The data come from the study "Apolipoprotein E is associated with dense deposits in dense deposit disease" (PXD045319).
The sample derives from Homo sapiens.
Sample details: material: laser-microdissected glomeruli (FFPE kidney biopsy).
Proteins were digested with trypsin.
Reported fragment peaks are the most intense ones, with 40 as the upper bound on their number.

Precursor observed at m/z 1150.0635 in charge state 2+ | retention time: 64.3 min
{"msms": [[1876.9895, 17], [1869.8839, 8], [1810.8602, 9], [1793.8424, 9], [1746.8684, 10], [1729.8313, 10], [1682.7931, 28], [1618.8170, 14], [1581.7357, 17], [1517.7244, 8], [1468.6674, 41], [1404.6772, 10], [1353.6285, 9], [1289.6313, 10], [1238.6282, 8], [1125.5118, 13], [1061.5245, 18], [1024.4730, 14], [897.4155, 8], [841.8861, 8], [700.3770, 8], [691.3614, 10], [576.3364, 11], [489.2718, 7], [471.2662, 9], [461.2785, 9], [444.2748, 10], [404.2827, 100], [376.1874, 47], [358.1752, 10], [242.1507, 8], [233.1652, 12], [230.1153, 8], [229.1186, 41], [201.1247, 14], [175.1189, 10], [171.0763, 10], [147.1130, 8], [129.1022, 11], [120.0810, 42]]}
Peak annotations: immonium F = 120.0810; y1-H2O+ = 129.1022; y1+ = 147.1130; a2+ = 201.1247; b2+ = 229.1186; int QT = 230.1153; int IQ = 242.1507; b3-H2O+ = 358.1752; b3+ = 376.1874; a4+ = 461.2785; b4-H2O+ = 471.2662; b4+ = 489.2718; y5+ = 576.3364; y6+ = 691.3614; b6-H2O+ = 700.3770; y15-NH3++ = 897.4155; y8+ = 1024.4730; b9+ = 1061.5245; y9+ = 1125.5118; y10+ = 1238.6282; y11-CH4SO+ = 1289.6313; y11+ = 1353.6285; y12+ = 1468.6674; y13+ = 1581.7357; y14+ = 1682.7931; y15-NH3+ = 1793.8424; y15+ = 1810.8602
Best match: EVFIQTLDDLTWM[Oxidation]DAETKK (prob. 99%)
Modifications: oxidation on M13
Elemental formula: C102H159N23O35S
Calculated mass: 2298.1090 Da
Bond coverage: 13 of 18
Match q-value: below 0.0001
Measured neutral mass: 2298.112 Da